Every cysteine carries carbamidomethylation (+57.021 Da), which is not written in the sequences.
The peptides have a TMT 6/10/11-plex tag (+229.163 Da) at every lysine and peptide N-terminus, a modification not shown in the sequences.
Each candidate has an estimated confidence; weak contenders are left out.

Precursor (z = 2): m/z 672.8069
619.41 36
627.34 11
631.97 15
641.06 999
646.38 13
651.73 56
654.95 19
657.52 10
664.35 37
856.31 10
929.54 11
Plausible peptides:
1. CVSWM(+15.99)CTR, low
Peaks accounted for: none made

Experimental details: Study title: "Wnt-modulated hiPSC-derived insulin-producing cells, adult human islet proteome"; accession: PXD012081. Sample origin: Homo sapiens. Peptides were produced with trypsin as the protease. The instrument was Orbitrap Fusion, and the fragmentation method was CID. MS2 resolution: low (0.5 m/z tolerance).